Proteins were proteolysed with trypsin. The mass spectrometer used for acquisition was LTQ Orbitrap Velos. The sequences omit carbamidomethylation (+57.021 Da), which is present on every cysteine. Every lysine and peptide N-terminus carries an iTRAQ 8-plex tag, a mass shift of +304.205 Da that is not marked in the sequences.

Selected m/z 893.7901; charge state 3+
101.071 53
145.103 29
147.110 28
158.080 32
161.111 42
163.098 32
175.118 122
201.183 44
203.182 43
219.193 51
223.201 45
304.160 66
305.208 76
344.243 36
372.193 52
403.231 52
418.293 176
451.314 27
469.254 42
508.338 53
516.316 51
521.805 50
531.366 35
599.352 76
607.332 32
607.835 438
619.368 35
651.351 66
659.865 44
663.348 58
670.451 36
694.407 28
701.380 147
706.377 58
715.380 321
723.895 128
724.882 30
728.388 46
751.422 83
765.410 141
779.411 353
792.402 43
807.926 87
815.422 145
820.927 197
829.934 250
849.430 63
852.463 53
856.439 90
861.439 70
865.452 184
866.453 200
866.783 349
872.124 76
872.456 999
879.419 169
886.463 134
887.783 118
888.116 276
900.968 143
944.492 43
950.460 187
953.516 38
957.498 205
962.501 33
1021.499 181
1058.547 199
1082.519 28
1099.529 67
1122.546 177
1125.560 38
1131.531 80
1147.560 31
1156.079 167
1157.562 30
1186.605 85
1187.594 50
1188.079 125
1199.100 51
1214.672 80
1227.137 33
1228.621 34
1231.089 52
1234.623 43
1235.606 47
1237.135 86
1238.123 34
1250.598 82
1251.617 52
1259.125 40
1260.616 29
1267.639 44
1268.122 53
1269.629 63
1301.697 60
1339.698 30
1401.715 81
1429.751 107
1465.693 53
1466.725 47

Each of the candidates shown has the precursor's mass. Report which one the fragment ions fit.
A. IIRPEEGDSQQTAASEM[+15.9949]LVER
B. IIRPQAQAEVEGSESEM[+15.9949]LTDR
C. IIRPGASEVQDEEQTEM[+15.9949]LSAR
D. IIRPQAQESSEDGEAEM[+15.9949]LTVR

The answer is A, IIRPEEGDSQQTAASEM[+15.9949]LVER. b and y ions with a match: 27 for A, 4 for B, 4 for C and 6 for D.

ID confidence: high
Identified fragments:
* 872.46 = parent-CH4SO+++
* 607.84 = b8++
* 779.41 = b11++
* 715.38 = b10++
* 888.12 = parent-NH3+++
* 829.93 = b12++
* 957.50 = y9-CH4SO
* 1058.55 = y10-CH4SO
* 820.93 = b12-H2O++
* 950.46 = y8
* 865.45 = b13++
* 1021.50 = y9
* 1122.55 = y10
* 418.29 = b1
* 879.42 = y7
* 815.42 = y7-CH4SO
* 900.97 = b14++
* 886.46 = y8-CH4SO
* 175.12 = y1
* 887.78 = parent-H2O+++
* 1429.75 = b10
* 856.44 = b13-H2O++
* 1186.61 = y11-CH4SO
* 1250.60 = y11
* 1131.53 = y20++
* 1214.67 = b8
* 599.35 = y5-CH4SO
* 1099.53 = y20-CH4SO++
* 651.35 = b9++
* 304.16 = y2
* 1301.70 = b9
* 706.38 = b10-H2O++
* 663.35 = y5
* 1465.69 = y13
* 101.07 = Q immonium
* 403.23 = y3
* 516.32 = y4
* 521.81 = b6++
* 728.39 = y6-CH4SO
* 944.49 = b15++
* 670.45 = b3-NH3
* 344.24 = b3++
* 1082.52 = b17++